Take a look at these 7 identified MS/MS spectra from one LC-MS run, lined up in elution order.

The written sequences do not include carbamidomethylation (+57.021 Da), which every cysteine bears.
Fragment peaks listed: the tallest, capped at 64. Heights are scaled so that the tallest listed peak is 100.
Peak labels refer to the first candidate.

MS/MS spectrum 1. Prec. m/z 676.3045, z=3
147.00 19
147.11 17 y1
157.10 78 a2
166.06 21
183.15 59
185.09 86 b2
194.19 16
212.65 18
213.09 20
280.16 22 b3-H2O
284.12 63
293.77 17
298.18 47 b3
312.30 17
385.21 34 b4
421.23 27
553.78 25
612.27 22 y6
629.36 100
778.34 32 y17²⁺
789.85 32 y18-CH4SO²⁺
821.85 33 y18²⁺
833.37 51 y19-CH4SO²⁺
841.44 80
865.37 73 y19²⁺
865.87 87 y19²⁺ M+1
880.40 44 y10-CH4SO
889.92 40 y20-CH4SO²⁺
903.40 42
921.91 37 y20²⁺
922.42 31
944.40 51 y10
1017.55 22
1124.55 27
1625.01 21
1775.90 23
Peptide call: SPISSGSSGSHVSGTSSSSGM[Oxidation]K
Conf.: 0.90
Lower-ranked matches: none
Precursor error: +0.4 ppm | Neutral mass: 2025.892 Da

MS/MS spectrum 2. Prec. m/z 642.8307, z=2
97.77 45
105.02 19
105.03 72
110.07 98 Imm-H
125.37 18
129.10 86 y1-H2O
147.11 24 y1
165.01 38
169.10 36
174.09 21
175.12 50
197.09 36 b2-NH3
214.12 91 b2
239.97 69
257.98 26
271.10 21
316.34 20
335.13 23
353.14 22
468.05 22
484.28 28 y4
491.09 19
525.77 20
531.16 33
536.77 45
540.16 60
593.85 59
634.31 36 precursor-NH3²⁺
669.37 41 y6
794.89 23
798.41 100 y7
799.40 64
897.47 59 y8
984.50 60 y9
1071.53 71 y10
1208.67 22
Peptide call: VNSSVEANSHLK
Conf.: 0.99
Lower-ranked matches: none
Precursor error: -0.1 ppm | Neutral mass: 1283.647 Da

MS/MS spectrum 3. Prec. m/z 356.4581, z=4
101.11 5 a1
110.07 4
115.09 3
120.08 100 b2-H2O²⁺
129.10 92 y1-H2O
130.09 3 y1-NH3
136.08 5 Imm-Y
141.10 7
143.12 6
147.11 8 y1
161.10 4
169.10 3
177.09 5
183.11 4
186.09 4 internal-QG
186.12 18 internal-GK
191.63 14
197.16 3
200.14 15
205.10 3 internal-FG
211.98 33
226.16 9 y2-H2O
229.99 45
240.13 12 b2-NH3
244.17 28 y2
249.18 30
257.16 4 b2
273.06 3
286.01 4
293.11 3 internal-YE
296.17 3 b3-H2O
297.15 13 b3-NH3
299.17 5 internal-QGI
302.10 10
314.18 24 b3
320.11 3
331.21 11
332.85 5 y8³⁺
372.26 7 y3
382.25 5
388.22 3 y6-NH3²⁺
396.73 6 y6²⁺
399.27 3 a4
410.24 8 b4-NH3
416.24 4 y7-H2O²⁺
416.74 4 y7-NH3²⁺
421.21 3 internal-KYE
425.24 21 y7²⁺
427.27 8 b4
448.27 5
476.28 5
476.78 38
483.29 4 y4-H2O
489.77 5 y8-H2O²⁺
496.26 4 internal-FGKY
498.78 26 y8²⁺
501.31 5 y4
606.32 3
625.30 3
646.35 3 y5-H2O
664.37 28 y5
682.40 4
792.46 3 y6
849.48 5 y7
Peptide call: KQGIFGKYEKPK
Conf.: 0.99
Lower-ranked matches: none
Precursor error: +0.1 ppm | Neutral mass: 1421.803 Da

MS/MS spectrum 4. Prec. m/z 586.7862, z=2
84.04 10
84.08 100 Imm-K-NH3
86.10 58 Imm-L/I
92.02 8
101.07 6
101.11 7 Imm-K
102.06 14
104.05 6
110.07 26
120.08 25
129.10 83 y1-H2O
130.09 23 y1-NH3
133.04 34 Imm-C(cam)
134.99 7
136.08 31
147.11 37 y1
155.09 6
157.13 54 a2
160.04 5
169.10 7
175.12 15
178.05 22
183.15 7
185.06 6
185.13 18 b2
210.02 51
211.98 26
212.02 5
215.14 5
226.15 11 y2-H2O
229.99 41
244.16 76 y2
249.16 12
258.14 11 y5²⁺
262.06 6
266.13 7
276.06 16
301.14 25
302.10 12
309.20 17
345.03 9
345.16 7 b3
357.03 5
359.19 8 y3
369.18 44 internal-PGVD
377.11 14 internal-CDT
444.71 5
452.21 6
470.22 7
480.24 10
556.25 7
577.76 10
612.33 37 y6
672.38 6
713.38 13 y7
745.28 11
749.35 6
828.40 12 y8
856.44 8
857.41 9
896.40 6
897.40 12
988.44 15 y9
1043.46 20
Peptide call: ALCDTPGVDPK
Conf.: 0.99
Lower-ranked matches: none
Precursor error: +3.0 ppm | Neutral mass: 1171.558 Da

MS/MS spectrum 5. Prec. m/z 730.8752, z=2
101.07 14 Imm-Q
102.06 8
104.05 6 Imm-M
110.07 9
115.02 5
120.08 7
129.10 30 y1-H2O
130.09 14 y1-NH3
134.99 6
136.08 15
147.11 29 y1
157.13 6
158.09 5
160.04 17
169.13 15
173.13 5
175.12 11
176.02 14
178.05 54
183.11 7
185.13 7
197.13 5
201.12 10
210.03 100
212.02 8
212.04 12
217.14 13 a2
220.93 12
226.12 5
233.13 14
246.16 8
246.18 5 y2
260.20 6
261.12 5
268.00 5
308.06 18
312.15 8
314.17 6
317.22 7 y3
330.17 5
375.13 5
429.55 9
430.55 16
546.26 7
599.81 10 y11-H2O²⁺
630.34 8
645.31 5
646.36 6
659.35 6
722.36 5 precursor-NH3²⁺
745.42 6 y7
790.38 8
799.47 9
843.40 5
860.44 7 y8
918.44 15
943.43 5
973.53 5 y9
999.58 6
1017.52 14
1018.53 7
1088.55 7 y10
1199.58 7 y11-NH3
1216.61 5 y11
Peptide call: LMQDLDNNSIAVK
Conf.: 0.99
Lower-ranked matches: none
Precursor error: +1.2 ppm | Neutral mass: 1459.736 Da

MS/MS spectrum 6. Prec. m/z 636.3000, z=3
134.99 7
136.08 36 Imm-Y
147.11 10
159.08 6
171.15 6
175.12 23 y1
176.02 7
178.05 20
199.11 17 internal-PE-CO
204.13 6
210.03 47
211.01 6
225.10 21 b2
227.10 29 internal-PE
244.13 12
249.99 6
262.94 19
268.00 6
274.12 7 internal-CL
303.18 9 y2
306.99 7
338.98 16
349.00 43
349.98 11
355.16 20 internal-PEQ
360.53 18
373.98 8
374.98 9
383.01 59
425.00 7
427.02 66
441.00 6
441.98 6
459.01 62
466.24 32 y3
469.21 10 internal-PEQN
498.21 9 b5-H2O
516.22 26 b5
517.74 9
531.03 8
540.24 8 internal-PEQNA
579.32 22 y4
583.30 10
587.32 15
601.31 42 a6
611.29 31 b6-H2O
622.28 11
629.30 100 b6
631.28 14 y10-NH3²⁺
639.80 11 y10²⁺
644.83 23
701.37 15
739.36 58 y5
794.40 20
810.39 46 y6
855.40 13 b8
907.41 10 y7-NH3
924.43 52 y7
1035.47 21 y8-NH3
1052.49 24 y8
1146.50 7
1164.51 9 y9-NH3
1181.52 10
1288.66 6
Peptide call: HSFSGLPEQNACLYQR
Conf.: 0.99
Lower-ranked matches: none
Precursor error: -0.5 ppm | Neutral mass: 1905.878 Da

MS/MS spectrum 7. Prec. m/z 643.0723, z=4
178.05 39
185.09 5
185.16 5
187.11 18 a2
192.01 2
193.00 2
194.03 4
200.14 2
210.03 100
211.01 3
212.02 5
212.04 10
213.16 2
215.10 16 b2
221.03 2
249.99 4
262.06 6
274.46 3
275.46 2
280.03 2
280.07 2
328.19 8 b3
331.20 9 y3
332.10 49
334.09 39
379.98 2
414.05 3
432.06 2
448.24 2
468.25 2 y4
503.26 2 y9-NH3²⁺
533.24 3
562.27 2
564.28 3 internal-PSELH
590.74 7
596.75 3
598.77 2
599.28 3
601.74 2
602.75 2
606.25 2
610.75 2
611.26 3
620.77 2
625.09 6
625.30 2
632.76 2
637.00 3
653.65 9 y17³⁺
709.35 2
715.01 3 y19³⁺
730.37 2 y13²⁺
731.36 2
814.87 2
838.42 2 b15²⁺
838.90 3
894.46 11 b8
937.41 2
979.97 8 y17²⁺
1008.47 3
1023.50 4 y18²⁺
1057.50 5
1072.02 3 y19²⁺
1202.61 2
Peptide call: DVIVPSPWTDHDGKQPSELHPSK
Conf.: 0.90
Lower-ranked matches: none
Precursor error: -0.3 ppm | Neutral mass: 2568.260 Da

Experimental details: The sample was taken from Mus musculus. Recorded for this sample: material: embryonic stem cells; genotype: Usp7 knockout; treatment: anti-USP7 immunoprecipitation; extract: USP7 immunoprecipitate. Enzyme used for proteolysis: trypsin. Tandem mass spectra were obtained on Q Exactive Plus.